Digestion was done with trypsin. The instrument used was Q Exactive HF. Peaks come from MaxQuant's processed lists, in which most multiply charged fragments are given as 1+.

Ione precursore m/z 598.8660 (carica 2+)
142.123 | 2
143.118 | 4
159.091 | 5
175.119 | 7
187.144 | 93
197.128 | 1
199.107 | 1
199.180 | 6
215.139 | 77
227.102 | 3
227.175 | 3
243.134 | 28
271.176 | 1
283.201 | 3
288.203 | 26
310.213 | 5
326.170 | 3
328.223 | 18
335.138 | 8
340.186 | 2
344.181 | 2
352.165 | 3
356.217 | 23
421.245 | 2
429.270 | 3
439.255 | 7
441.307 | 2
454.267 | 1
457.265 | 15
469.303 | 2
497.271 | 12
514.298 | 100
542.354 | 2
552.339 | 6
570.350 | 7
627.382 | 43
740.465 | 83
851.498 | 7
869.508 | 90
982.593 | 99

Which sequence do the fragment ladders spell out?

Precursor record: m/z 598.8660 | charge 2+ | neutral mass 1195.717 Da.

The y series goes from the C-terminus, and its starting value is water plus a proton (19.018):
y1 175.119: +156.101 = R
y2 288.203: +113.084 = L/I
y4 514.298: +226.095 = maybe E + P; order not shown
y5 627.382: +113.084 = L/I
y6 740.465: +113.083 = L/I
y7 869.508: +129.043 = E
y8 982.593: +113.085 = L/I
From the final y ion to the full peptide (MH+): 214.13 = maybe L/I + T; order not shown

We read the b series from the N-terminus, starting from a proton (1.007):
b2 215.139: +214.132 = maybe L/I + T; order not shown
b3 328.223: +113.084 = L/I
b4 457.265: +129.042 = E
b5 570.350: +113.085 = L/I

That gives [214.132]LELL[226.095]LR; these steps do not settle the rest. Leu and Ile weigh the same, so both are written L.

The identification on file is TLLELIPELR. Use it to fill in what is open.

- TL: calculated 214.132, observed 214.132
- PE: calculated 226.095, observed 226.095
The whole peptide comes to 1195.718 Da, against 1195.717 measured.

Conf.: 0.99
Ion assignments: 175.119 (y1), 187.144 (a2), 197.128 (b2-H2O), 199.107 (internal-PE-CO), 199.180 (internal-LL-CO), 215.139 (b2), 227.102 (internal-PE), 227.175 (internal-LL), 243.134 (internal-LE), 271.176 (y2-NH3), 288.203 (y2), 310.213 (b3-H2O), 328.223 (b3), 340.186 (internal-IPE), 356.217 (internal-LLE), 429.270 (a4), 439.255 (b4-H2O), 457.265 (b4), 469.303 (internal-LLEL), 497.271 (y4-NH3), 514.298 (y4), 542.354 (a5), 552.339 (b5-H2O), 570.350 (b5), 627.382 (y5), 740.465 (y6), 851.498 (y7-H2O), 869.508 (y7), 982.593 (y8)